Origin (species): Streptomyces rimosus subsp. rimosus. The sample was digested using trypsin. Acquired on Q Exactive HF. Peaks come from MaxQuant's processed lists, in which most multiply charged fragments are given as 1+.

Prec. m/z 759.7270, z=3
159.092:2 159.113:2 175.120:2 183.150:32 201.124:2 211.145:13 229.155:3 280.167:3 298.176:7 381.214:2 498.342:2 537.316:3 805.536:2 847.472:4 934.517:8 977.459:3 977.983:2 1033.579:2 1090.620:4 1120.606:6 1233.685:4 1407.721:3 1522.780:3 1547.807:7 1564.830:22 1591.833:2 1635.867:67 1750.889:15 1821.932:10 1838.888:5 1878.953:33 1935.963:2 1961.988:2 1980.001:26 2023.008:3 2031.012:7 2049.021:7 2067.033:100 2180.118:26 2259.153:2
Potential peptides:
* PLSTGADAPTFERPGFTFRPL - secure, 99%
PTMs: none | Calculated monoisotopic mass: 2276.1590 Da | Precursor mass error: +0.1 ppm | Bonds covered: 11 of 20 | Neutral mass: 2276.159 Da | Termini: one end was not made by the enzyme
Ions assigned:
229.155 y2
934.517 y8
1090.620 y9
1564.830 y13
1635.867 y14
1750.889 y15
1821.932 y16
1878.953 y17
1980.001 y18
2067.033 y19
2180.118 y20
211.145 b2
298.176 b3
2049.021 b19
1547.807 y13-17
1961.988 y18-18
280.167 b3-18
381.214 b4-18
2031.012 b19-18
183.150 a2
201.124 internal LS